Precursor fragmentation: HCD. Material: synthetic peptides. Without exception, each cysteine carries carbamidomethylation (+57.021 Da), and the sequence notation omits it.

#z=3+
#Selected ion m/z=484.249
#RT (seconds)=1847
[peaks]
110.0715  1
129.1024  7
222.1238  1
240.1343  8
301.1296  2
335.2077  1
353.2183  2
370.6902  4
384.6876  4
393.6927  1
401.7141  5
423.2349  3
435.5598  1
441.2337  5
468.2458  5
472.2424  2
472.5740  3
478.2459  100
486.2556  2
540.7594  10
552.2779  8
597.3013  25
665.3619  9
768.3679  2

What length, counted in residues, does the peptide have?
Peptide length = 11 residues.

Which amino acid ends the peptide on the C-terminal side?
It is arginine (R).

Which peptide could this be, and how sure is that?
EKLDYHLETFR
Reliability: 99%
Other possibilities: none close

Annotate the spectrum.
423.2349: y3 | 552.2779: y4 | 665.3619: y5 | 401.7141: y6²⁺ | 540.7594: y8²⁺ | 597.3013: y9²⁺ | 486.2556: b4 | 393.6927: b6²⁺ | 240.1343: b2-H2O | 353.2183: b3-H2O | 468.2458: b4-H2O | 768.3679: b6-H2O | 384.6876: b6-H2O²⁺ | 441.2337: b7-H2O²⁺ | 478.2459: prec-H2O³⁺ | 301.1296: int. YH | 110.0715: immonium H

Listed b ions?
b4 and b6.

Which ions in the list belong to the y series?
y3, y4, y5, y6, y8 and y9.

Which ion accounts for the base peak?
The signal at m/z 478.2459 is annotated prec-H2O³⁺: the whole peptide after loss of water.

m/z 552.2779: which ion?
The signal at m/z 552.2779 corresponds to y4, namely the last 4 residues (ETFR), charge 1+.